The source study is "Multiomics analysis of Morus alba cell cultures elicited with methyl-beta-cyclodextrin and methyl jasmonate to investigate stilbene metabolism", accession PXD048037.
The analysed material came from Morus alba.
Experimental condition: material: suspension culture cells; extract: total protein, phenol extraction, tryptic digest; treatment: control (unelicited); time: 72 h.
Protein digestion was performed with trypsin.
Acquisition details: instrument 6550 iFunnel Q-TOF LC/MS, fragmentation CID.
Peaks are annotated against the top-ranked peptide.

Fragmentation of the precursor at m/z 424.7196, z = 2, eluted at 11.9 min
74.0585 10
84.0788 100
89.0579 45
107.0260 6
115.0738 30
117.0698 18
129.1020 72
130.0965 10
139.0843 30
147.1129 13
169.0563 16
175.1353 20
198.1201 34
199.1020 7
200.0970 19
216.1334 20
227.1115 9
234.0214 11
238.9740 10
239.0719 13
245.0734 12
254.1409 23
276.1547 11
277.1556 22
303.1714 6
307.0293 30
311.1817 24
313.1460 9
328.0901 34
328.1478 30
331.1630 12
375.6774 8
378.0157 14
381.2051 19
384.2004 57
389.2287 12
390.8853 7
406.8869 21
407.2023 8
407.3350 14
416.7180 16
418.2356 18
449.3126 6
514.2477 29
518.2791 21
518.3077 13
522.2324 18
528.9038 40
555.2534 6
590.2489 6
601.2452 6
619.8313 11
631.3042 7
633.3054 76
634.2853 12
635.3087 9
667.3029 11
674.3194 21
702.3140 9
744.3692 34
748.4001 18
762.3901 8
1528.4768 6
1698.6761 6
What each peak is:
y1 +K 147.1129
y5 633.3054
b2 +KS 216.1334
b3 +S 303.1714
b5 +DH 555.2534
b6 +F 702.3140
y1-H2O 129.1020
y2-NH3 277.1556
b2-H2O 198.1201
First choice: KSSDHFK
How sure: strong, 85%
Modified residues: none
Elemental formula: C37H57N11O12
Matched intensity: 20%
Backbone bonds with an ion: 4 of 6
Protein match: Uncharacterized protein (L484_019599, W9S6L3)
Residues: 16-22
Measured neutral mass: 847.425 Da
Order not fixed by the main ion series: K1-S2, D4-H5